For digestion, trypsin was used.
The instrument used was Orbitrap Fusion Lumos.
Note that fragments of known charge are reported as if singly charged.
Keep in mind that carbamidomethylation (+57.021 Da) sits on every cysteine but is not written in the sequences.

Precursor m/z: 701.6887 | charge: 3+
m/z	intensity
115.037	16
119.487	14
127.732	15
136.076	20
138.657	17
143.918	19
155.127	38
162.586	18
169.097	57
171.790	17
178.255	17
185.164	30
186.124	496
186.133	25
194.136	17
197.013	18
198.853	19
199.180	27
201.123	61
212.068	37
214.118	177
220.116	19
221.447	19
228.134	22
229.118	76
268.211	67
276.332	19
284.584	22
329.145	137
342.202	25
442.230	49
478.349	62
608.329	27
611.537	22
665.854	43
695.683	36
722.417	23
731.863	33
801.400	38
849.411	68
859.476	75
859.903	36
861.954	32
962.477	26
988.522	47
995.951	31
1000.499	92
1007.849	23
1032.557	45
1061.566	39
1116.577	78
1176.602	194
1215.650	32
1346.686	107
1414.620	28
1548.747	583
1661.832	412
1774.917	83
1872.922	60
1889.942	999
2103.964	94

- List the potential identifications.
  1) NVDLLSDMVQEHDEPILK[Label:13C(6)15N(2)], probability 99%

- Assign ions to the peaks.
  y16+ (1889.942), y13+ (1548.747), a2+ (186.124), y14+ (1661.832), b2+ (214.118), b3+ (329.145), y11+ (1346.686), y15+ (1774.917), y9+ (1116.577), int. DL (229.118), y7+ (859.476), y2+ (268.211), y4+ (478.349), int. LS (201.123), y16-NH3+ (1872.922), b4+ (442.230), y8+ (988.522), y1+ (155.127), precursor-H2O+++ (695.683), y10+ (1215.650), y10++ (608.329), int. DLL (342.202), y6+ (722.417), int. VQ (228.134)